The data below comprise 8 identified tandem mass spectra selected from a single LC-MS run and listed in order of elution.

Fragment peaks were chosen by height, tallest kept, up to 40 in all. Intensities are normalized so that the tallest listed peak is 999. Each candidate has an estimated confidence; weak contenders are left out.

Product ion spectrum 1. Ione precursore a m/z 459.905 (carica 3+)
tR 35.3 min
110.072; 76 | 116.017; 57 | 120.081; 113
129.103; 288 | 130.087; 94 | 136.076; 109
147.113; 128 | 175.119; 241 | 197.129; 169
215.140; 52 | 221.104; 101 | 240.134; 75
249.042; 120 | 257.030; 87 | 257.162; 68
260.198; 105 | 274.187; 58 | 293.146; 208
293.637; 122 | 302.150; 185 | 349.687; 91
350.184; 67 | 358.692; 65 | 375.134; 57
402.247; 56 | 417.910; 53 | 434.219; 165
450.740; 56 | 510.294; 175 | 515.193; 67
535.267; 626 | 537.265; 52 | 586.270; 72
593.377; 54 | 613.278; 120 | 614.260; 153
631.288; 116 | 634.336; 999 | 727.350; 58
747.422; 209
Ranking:
1. QKDC(cam)VIVTC(cam)VR - 0.99
Ion assignments:
- y1, 175.119
- b2-NH3, 240.134
- b2, 257.162
- y2, 274.187
- internal DC(cam)V, 375.134
- y3, 434.219
- b4-NH3, 515.193
- y4, 535.267
- b5-H2O, 613.278
- b5-NH3, 614.260
- b5, 631.288
- y5, 634.336
- b6-NH3, 727.350
- y6, 747.422

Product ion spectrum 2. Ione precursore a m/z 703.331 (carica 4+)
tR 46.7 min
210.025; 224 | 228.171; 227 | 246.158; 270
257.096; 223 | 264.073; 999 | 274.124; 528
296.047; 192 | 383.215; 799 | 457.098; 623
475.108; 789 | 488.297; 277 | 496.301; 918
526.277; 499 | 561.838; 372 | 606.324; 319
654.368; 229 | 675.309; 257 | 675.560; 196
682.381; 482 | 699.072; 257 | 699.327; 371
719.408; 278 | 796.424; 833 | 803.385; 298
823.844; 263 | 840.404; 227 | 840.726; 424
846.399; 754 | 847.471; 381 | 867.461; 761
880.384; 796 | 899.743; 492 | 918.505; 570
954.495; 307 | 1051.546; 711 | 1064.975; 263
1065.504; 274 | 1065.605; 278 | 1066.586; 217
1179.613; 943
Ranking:
1. IC(cam)EGSEDKERPDQTNPSANWLHAR - 0.90
Ion assignments:
- y2, 246.158
- b2, 274.124
- y3, 383.215
- y4, 496.301
- y9 2+, 526.277
- y5, 682.381
- precursor-NH3 4+, 699.072
- precursor-NH3 4+ 13C, 699.327
- y6, 796.424
- y21 3+, 803.385
- y22 3+, 846.399
- y7, 867.461
- b15 2+, 880.384
- y23 3+, 899.743
- y8, 954.495
- y9, 1051.546
- b19 2+, 1064.975

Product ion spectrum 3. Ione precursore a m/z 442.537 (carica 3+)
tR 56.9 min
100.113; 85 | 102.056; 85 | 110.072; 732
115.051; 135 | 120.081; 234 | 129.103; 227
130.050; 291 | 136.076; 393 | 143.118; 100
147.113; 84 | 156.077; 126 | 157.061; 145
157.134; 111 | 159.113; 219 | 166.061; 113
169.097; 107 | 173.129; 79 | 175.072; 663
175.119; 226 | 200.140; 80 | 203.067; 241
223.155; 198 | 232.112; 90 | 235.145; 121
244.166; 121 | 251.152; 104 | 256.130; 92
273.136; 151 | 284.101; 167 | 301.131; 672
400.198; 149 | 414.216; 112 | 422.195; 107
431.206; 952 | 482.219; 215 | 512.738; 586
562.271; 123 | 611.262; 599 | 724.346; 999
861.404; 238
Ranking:
1. DSVYHIEC(cam)FR - 0.99
Ion assignments:
- immonium E, 102.056
- immonium H, 110.072
- immonium F, 120.081
- immonium Y, 136.076
- a2, 175.072
- y1, 175.119
- b2, 203.067
- internal HI-CO, 223.155
- internal HI, 251.152
- internal YH-CO, 273.136
- internal YH, 301.131
- internal VYH, 400.198
- internal YHI, 414.216
- y6 2+, 431.206
- y3, 482.219
- y7 2+, 512.738
- y8 2+, 562.271
- y4, 611.262
- y5, 724.346
- y6, 861.404

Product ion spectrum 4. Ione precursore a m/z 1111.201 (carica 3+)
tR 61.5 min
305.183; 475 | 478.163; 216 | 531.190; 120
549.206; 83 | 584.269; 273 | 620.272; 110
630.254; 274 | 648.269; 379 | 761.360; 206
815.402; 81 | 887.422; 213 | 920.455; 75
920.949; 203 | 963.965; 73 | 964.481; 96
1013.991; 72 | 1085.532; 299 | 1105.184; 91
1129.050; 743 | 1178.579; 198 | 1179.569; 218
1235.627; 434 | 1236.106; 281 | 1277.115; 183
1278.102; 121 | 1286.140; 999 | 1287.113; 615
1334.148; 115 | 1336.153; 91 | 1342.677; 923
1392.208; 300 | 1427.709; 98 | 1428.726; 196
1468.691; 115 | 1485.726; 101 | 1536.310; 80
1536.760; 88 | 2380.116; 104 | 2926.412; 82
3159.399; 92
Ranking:
1. M(ox)GGTDAVITNVSGSVSSAGRPASASPAPNANADGTK - 0.90
Ion assignments:
- y3, 305.183
- b5, 478.163
- b6-H2O, 531.190
- b6, 549.206
- b7-CH4SO, 584.269
- a7, 620.272
- b7-H2O, 630.254
- b7, 648.269
- b8, 761.360
- y9, 887.422
- y20 2+, 920.455
- y21 2+, 963.965
- y24 2+, 1085.532
- precursor-H2O 3+, 1105.184
- y25 2+, 1129.050
- y26 2+, 1178.579
- y28-H2O 2+, 1277.115
- y28 2+, 1286.140
- y29-NH3 2+, 1334.148
- y29 2+, 1342.677
- y30 2+, 1392.208
- y31 2+, 1427.709
- y16, 1468.691

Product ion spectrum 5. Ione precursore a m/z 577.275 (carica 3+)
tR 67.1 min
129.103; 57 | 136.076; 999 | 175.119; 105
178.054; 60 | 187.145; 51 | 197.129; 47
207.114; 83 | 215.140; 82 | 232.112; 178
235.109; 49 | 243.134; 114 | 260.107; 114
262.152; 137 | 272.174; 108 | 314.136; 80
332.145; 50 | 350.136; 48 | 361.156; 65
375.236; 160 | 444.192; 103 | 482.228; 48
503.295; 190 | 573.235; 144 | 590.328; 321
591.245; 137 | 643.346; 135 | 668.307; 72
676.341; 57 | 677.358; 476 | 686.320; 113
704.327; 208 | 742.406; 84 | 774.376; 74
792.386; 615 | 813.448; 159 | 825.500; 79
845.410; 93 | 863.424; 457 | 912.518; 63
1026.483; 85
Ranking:
1. C(cam)VTTELYADSSQLSR - 0.99
Ion assignments:
- immonium Y, 136.076
- y1, 175.119
- internal YA-CO, 207.114
- internal EL-CO, 215.140
- a2, 232.112
- internal YA, 235.109
- internal EL, 243.134
- b2, 260.107
- y2, 262.152
- internal TTE-H2O, 314.136
- internal TTE, 332.145
- internal YAD, 350.136
- b3, 361.156
- y3, 375.236
- b4-H2O, 444.192
- y4, 503.295
- b5-H2O, 573.235
- y5, 590.328
- b5, 591.245
- y6, 677.358
- b6-H2O, 686.320
- b6, 704.327
- y7-H2O, 774.376
- y7, 792.386
- y8-H2O, 845.410
- y8, 863.424
- y9, 1026.483

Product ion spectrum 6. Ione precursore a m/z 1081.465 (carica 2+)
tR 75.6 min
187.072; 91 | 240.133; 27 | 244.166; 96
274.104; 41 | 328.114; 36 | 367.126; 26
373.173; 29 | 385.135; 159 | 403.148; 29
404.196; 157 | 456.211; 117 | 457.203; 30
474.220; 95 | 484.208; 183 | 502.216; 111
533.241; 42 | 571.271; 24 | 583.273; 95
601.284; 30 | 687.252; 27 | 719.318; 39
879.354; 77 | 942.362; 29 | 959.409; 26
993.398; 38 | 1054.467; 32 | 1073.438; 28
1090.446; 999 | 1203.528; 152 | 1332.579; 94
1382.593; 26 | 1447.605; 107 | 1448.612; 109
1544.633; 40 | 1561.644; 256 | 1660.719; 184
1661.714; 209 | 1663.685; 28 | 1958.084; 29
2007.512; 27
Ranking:
1. ESEGVVNDELPNC(cam)WEC(cam)PK - 0.99
Ion assignments:
- internal EG, 187.072
- y2, 244.166
- internal SEG, 274.104
- b3-H2O, 328.114
- internal SEGV, 373.173
- b4-H2O, 385.135
- b4, 403.148
- y3, 404.196
- a5, 474.220
- b5-H2O, 484.208
- b5, 502.216
- y4, 533.241
- b6-H2O, 583.273
- b6, 601.284
- y5, 719.318
- y6, 879.354
- b9-NH3, 942.362
- b9, 959.409
- y7, 993.398
- b10-H2O, 1054.467
- y8, 1090.446
- y9, 1203.528
- y10, 1332.579
- y11, 1447.605
- y11 13C, 1448.612
- y12-NH3, 1544.633
- y12, 1561.644
- y13, 1660.719
- y13 13C, 1661.714

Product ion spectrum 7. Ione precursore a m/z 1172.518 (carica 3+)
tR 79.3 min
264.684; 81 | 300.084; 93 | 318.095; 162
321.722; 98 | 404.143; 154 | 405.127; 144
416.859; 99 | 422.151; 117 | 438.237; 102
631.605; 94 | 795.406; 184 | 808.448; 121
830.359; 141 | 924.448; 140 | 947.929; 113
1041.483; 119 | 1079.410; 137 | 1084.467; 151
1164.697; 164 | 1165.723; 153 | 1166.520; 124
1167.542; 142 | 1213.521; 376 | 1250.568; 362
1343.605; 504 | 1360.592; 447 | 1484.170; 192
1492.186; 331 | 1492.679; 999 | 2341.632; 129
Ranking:
1. SDDSQPTVWPAHDVKDDYVFEC(cam)EAGTQYQK - 0.90
Ion assignments:
- b3-H2O, 300.084
- b3, 318.095
- b4, 405.127
- y3, 438.237
- y7, 795.406
- b8, 830.359
- y8, 924.448
- y19 2+, 1166.520
- y10, 1213.521
- y21 2+, 1250.568
- y22 2+, 1343.605
- y11, 1360.592
- y25 2+, 1492.186
- y25 2+ 13C, 1492.679

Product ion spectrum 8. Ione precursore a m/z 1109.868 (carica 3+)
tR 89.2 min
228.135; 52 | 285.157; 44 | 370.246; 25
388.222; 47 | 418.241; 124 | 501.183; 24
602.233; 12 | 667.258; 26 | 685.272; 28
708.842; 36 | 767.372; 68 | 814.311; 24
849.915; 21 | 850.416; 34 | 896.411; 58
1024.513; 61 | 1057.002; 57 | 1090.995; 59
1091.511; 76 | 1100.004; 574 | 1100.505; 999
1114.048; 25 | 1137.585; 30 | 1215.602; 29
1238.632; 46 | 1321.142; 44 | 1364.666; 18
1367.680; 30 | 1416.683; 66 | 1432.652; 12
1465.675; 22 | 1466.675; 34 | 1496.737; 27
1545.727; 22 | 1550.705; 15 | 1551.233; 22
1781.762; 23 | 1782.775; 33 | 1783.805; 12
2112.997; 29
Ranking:
1. VQGISDSPNGFLPNNLEEPAC(cam)LENSEKPSGK - 0.90
Ion assignments:
- b2, 228.135
- b3, 285.157
- y4, 388.222
- y13 2+, 708.842
- y19 2+, 1057.002
- b12, 1215.602
- y24 2+, 1321.142
- y25 2+, 1364.666
- y13, 1416.683
- y27 2+, 1465.675
- y14, 1545.727
- y19, 2112.997

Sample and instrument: Sample source (organism): Homo sapiens. Sample conditions: treatment: SP1 motif DNA; method: label-free; reduction/alkylation: DTT and iodoacetamide. Enzyme: trypsin. MS/MS fragmentation: HCD.